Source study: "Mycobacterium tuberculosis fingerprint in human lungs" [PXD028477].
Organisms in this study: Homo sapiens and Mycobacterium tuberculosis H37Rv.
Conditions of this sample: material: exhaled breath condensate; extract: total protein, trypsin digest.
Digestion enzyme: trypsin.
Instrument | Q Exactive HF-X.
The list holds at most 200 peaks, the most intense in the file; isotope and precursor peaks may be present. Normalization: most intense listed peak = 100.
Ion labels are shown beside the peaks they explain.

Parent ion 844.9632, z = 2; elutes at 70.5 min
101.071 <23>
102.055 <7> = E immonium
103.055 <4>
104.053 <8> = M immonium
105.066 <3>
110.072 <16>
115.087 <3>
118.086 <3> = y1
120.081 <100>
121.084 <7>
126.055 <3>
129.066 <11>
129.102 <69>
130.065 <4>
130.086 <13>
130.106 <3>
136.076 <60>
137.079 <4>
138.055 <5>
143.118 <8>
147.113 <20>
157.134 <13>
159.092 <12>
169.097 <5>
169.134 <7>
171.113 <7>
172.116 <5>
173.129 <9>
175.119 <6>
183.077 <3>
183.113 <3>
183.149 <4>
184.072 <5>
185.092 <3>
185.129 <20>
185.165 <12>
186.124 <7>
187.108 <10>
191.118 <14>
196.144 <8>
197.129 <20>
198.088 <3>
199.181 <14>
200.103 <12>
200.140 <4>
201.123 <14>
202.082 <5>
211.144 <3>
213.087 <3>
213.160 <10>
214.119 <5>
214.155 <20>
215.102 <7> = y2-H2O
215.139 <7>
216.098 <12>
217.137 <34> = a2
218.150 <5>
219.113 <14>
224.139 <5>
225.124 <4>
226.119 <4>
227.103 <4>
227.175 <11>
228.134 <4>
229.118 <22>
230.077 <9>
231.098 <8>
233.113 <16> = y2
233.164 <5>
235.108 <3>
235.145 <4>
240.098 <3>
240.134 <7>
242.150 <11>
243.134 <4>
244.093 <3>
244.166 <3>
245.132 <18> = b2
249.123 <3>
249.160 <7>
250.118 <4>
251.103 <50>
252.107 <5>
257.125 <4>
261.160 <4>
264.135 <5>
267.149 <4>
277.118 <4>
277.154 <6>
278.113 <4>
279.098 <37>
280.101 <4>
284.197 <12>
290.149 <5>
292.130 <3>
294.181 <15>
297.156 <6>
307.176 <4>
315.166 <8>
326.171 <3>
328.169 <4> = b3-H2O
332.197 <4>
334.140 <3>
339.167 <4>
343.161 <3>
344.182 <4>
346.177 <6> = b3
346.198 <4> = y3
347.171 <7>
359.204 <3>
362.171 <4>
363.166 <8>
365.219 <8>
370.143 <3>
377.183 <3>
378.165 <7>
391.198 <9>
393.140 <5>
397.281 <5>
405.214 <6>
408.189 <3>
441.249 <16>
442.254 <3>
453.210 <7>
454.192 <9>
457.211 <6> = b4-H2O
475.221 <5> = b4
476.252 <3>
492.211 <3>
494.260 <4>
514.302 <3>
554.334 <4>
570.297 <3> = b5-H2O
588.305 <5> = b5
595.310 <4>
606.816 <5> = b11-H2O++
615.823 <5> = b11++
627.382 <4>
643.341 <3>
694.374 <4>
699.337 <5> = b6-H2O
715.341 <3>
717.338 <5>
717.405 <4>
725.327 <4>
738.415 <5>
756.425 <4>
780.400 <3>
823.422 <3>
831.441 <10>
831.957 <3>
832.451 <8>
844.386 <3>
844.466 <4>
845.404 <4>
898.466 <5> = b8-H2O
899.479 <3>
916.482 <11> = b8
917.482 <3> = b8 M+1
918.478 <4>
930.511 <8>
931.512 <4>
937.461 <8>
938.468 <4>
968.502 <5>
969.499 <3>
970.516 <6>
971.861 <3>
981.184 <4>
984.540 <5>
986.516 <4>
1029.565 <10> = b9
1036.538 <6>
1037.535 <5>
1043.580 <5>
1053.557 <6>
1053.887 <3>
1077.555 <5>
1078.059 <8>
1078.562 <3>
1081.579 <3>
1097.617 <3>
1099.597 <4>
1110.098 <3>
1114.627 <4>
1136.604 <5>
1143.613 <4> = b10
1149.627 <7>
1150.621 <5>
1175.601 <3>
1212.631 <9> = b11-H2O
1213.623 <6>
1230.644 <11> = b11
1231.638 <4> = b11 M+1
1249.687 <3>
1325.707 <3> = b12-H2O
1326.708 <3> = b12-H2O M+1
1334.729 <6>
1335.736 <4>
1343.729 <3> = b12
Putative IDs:
1) MLTELEKALNSIIDV, 90%
Modifications: none | Chemical formula: C74H129N17O25S | Monoisotopic mass: 1687.9066 Da | Bonds covered: 11 of 14 | Measured neutral mass: 1687.912 Da | Order taken from the database: M1-L2, E6-A8